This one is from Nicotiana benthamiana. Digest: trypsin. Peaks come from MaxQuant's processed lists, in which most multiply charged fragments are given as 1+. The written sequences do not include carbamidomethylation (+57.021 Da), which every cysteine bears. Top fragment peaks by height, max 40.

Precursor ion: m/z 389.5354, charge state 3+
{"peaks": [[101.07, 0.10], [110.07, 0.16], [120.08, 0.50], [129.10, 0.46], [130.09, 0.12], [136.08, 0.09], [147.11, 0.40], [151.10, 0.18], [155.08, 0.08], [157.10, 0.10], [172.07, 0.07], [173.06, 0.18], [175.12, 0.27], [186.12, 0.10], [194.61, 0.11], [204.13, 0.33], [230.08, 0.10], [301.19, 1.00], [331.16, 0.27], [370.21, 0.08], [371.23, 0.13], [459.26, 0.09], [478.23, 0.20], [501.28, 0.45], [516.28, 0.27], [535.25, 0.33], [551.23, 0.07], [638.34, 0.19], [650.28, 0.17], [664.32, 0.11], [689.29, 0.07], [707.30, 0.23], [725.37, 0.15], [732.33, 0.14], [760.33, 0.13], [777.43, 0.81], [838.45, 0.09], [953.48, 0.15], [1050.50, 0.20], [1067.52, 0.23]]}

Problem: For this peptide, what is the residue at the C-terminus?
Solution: R = arginine.

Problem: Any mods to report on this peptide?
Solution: No reportable modification.

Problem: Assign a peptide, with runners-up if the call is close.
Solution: VNDLSHPQTR - confident

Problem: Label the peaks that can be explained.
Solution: 501.28: y4, 175.12: y1, 1067.52: y9, 1050.50: y9-NH3, 638.34: y5, 110.07: H immonium, 725.37: y6, 953.48: y8, 186.12: a2, 101.07: Q immonium, 838.45: y7